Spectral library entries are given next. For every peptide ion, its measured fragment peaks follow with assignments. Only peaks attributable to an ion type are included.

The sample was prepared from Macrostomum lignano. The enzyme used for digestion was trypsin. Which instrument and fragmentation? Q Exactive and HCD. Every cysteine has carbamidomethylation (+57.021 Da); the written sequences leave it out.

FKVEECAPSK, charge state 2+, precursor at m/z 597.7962
mz=129.102 | intensity=100 | assignment=y1-H2O
mz=147.113 | intensity=26 | assignment=y1
mz=120.081 | intensity=26 | assignment=immonium F
mz=331.198 | intensity=25 | assignment=y3
mz=919.419 | intensity=25 | assignment=y8
mz=130.086 | intensity=13 | assignment=y1-NH3
mz=820.355 | intensity=13 | assignment=y7
mz=276.171 | intensity=12 | assignment=b2
mz=515.257 | intensity=9 | assignment=y9-H2O^2
mz=524.259 | intensity=6 | assignment=y9^2
mz=375.238 | intensity=6 | assignment=b3
mz=234.145 | intensity=6 | assignment=y2
mz=102.055 | intensity=5 | assignment=immonium E
mz=691.310 | intensity=5 | assignment=y6
Certainty: 99%

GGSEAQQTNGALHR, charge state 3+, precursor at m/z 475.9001
mz=175.119 | intensity=100 | assignment=y1
mz=553.321 | intensity=80 | assignment=y5
mz=667.365 | intensity=69 | assignment=y6
mz=768.413 | intensity=67 | assignment=y7
mz=312.178 | intensity=63 | assignment=y2
mz=425.262 | intensity=57 | assignment=y3
mz=217.082 | intensity=56 | assignment=int SE
mz=110.072 | intensity=55 | assignment=immonium H
mz=200.103 | intensity=50 | assignment=int AQ
mz=101.072 | intensity=48 | assignment=immonium Q
mz=199.072 | intensity=47 | assignment=int SE-H2O
mz=189.087 | intensity=41 | assignment=int SE-CO
mz=115.051 | intensity=38 | assignment=b2
mz=504.257 | intensity=36 | assignment=y9-NH3^2
mz=896.472 | intensity=35 | assignment=y8
mz=313.114 | intensity=34 | assignment=b4-H2O
mz=102.056 | intensity=33 | assignment=immonium E
mz=184.072 | intensity=32 | assignment=b3-H2O
mz=503.763 | intensity=31 | assignment=y9-H2O^2
mz=440.226 | intensity=30 | assignment=y8-NH3^2
mz=202.083 | intensity=30 | assignment=b3
mz=384.151 | intensity=29 | assignment=b5-H2O
mz=129.066 | intensity=26 | assignment=int GA
mz=439.734 | intensity=25 | assignment=y8-H2O^2
mz=496.301 | intensity=21 | assignment=y4
mz=548.287 | intensity=20 | assignment=y10^2
mz=879.445 | intensity=19 | assignment=y8-NH3
Certainty: 99%

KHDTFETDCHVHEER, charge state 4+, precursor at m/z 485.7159
mz=120.081 | intensity=100 | assignment=immonium F
mz=175.119 | intensity=28 | assignment=y1
mz=110.072 | intensity=26 | assignment=immonium H
mz=570.263 | intensity=18 | assignment=y4
mz=102.055 | intensity=11 | assignment=immonium E
mz=483.714 | intensity=11 | assignment=y7^2
mz=304.162 | intensity=11 | assignment=y2
mz=669.333 | intensity=11 | assignment=y5
mz=591.752 | intensity=9 | assignment=y9^2
mz=433.205 | intensity=7 | assignment=y3
mz=217.084 | intensity=7 | assignment=int DT
mz=189.087 | intensity=6 | assignment=int DT-CO
mz=403.699 | intensity=5 | assignment=y6^2
mz=806.390 | intensity=4 | assignment=y6
mz=133.043 | intensity=4 | assignment=immonium C(cam)
mz=285.635 | intensity=4 | assignment=y4^2
mz=647.268 | intensity=4 | assignment=y10-H2O^2
mz=253.093 | intensity=4 | assignment=int HD
Certainty: 99%

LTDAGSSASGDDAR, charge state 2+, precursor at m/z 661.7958
mz=246.156 | intensity=100 | assignment=y2
mz=922.388 | intensity=91 | assignment=y10
mz=1108.453 | intensity=55 | assignment=y12
mz=778.334 | intensity=54 | assignment=y8
mz=187.144 | intensity=50 | assignment=a2
mz=620.264 | intensity=46 | assignment=y6
mz=993.423 | intensity=43 | assignment=y11
mz=865.365 | intensity=40 | assignment=y9
mz=691.302 | intensity=39 | assignment=y7
mz=312.155 | intensity=37 | assignment=b3-H2O
mz=330.166 | intensity=33 | assignment=b3
mz=215.139 | intensity=32 | assignment=b2
mz=361.184 | intensity=23 | assignment=y3
mz=197.129 | intensity=22 | assignment=b2-H2O
mz=217.082 | intensity=20 | assignment=int TD
mz=175.119 | intensity=19 | assignment=y1
mz=533.232 | intensity=16 | assignment=y5
mz=187.071 | intensity=14 | assignment=int DA
mz=288.119 | intensity=12 | assignment=int TDA
mz=159.077 | intensity=11 | assignment=int SA
mz=1209.497 | intensity=10 | assignment=y13
mz=244.093 | intensity=9 | assignment=int DAG
mz=345.141 | intensity=8 | assignment=int TDAG
mz=401.203 | intensity=8 | assignment=b4
mz=904.375 | intensity=6 | assignment=y10-H2O
mz=331.125 | intensity=6 | assignment=int DAGS
mz=1090.440 | intensity=6 | assignment=y12-H2O
mz=373.209 | intensity=5 | assignment=a4
mz=129.066 | intensity=5 | assignment=int AG
mz=270.109 | intensity=4 | assignment=int TDA-H2O
Certainty: 99%